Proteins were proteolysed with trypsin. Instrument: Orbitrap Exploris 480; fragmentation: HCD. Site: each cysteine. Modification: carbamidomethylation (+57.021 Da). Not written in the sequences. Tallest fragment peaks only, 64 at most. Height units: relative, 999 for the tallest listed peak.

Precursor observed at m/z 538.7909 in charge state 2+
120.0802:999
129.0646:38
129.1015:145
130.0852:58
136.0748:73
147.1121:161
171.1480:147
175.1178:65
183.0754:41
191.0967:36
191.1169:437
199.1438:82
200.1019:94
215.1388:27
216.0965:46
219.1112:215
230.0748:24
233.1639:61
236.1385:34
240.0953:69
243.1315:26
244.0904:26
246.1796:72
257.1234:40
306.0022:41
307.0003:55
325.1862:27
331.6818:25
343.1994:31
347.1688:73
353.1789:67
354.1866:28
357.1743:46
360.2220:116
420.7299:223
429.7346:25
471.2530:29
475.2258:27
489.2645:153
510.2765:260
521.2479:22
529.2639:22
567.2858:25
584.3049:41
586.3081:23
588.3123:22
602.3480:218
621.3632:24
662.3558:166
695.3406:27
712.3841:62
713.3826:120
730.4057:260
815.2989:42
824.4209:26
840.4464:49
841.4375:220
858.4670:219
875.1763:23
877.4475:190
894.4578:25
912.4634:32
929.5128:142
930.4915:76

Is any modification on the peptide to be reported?
The answer is no.

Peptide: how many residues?
It contains 9 residues.

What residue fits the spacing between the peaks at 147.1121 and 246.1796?
It works out to 99.0675, which fits valine (V) (residue mass 99.0684).

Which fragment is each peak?
m/z 147.1121: y1+
m/z 246.1796: y2+
m/z 360.2220: y3+
m/z 489.2645: y4+
m/z 602.3480: y5+
m/z 730.4057: y6+
m/z 858.4670: y7+
m/z 429.7346: y7++
m/z 219.1112: b2+
m/z 347.1688: b3+
m/z 475.2258: b4+
m/z 588.3123: b5+
m/z 129.1015: y1-H2O+
m/z 130.0852: y1-NH3+
m/z 343.1994: y3-NH3+
m/z 471.2530: y4-H2O+
m/z 713.3826: y6-NH3+
m/z 840.4464: y7-H2O+
m/z 841.4375: y7-NH3+
m/z 420.7299: y7-H2O++
m/z 912.4634: b8-H2O+
m/z 191.1169: a2+
m/z 200.1019: int. AQ
m/z 215.1388: int. LE-CO
m/z 216.0965: int. EN-CO
m/z 243.1315: int. LE
m/z 244.0904: int. EN
m/z 257.1234: int. QQ
m/z 357.1743: int. LEN
m/z 120.0802: imm F

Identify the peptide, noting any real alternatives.
  FAQQLENVK (0.99)

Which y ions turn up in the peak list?
y1, y2, y3, y4, y5, y6 and y7.

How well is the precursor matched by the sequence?
Taking 538.7904 as the calculated m/z, the error equals +1.0 ppm.

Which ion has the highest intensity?
Ion imm F is the peak at m/z 120.0802: the immonium ion of phenylalanine.

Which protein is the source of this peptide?
Unconventional prefoldin RPB5 interactor (uri-1, Q966M4), residues 348 to 356.